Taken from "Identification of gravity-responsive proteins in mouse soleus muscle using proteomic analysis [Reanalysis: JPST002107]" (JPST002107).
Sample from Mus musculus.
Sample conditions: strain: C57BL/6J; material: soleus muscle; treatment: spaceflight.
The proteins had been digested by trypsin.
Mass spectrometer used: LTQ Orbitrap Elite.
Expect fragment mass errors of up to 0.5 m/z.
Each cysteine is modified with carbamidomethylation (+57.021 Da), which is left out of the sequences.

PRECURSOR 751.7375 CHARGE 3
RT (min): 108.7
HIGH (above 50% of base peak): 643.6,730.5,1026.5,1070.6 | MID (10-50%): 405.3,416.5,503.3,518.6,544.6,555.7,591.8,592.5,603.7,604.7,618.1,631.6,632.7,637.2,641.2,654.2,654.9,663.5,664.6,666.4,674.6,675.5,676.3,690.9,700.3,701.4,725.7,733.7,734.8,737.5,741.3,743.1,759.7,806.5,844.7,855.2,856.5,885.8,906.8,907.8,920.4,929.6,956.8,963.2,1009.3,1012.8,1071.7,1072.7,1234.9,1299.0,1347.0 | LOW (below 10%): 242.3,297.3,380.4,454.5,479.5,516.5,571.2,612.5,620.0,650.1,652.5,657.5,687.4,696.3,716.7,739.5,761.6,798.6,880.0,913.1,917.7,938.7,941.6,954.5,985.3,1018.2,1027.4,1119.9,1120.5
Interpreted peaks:
405.3	y3
518.6	y4
631.6	y5
759.7	y6
906.8	y7
700.3	y11^2+
1012.8	y17^2+
1347.0	b12
907.8	y7 M+1
What it could be:
* LDLAGRDLTDYLM(+15.99)KILTER isolated at M+1 (80%)
* anything else (20%)
Observed mass: 2252.191 Da (M+1 peak)